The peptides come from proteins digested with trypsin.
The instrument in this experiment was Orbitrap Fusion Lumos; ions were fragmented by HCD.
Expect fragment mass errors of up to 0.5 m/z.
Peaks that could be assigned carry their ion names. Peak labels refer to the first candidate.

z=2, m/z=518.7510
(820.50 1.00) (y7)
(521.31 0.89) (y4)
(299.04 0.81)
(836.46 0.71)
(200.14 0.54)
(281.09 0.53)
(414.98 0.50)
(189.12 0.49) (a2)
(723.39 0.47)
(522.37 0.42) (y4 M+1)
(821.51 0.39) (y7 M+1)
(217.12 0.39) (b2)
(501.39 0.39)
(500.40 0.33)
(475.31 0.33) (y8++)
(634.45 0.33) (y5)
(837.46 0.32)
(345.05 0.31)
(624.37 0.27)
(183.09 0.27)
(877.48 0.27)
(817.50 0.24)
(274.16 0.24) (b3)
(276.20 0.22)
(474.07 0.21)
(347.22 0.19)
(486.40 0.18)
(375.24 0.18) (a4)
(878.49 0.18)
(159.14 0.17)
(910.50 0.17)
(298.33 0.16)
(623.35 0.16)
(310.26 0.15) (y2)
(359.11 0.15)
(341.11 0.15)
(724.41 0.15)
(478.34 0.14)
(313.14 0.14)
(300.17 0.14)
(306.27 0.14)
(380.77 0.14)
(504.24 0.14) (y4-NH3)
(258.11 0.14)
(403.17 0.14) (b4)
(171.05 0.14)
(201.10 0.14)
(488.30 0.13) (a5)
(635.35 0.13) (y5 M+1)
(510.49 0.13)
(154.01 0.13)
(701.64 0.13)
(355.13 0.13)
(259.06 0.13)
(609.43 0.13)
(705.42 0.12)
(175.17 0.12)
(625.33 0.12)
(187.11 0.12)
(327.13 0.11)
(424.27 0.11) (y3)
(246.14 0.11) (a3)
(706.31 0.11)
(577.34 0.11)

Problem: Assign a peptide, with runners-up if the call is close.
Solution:
1) SEGEIPNYK (near certain, 99%)